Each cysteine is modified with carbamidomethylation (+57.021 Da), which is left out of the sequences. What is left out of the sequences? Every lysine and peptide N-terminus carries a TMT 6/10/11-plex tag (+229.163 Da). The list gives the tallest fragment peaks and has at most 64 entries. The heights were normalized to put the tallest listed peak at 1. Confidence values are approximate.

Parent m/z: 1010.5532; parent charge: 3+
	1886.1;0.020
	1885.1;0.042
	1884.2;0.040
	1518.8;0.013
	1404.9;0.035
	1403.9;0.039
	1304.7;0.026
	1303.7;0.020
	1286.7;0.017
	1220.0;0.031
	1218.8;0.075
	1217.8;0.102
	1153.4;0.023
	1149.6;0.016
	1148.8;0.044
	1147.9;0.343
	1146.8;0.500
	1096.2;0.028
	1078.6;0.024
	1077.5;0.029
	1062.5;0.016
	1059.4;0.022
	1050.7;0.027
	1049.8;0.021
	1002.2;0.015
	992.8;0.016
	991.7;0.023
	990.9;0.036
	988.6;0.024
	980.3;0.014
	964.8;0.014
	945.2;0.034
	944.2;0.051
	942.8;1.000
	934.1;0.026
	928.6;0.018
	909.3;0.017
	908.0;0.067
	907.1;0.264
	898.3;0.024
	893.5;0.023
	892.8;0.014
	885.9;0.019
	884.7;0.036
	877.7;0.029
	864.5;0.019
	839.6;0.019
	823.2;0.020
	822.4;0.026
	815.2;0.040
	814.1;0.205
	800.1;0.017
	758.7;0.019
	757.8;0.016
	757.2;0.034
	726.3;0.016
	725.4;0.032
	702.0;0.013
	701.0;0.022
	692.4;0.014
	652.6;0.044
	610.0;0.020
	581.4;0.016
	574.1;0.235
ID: HPDQDPASPEPLLWAPPLNPGLLGLR [99%]
Mods: only the fixed ones
Formula: C137[13C]4H218N35[15N]O38
Precursor error: +1.3 ppm
Cleavages seen: 9 of 25
Order taken from the database: H1-D5, P6-S8, P9-E10, P17-N19, P20-R26
Ions assigned: y11^2 = 574.1 | b10^2 = 652.6 | b11^2 = 701.0 | y7 = 725.4 | y7 iso1 = 726.3 | b13^2 = 814.1 | b5 = 822.4 | b14-H2O^2 = 898.3 | b14^2 = 907.1 | b15^2 = 942.8 | y10 = 1049.8 | b8 = 1077.5 | b8 iso1 = 1078.6 | y11 = 1146.8 | y11 iso1 = 1147.9 | y12 = 1217.8 | y12 iso1 = 1218.8 | y13 = 1403.9 | y13 iso1 = 1404.9 | b15 = 1884.2 | b15 iso1 = 1885.1

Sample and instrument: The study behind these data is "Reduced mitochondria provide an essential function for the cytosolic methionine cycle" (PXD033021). Taxonomy: Paratrimastix pyriformis. Sample conditions: material: cells; tmt channels: differential centrifugation subcellular fractions (LOPIT). Protein cleavage by trypsin. The instrument was Orbitrap Fusion, and the fragmentation method was CID. Low-resolution MS/MS; allow 0.5 m/z on fragment masses.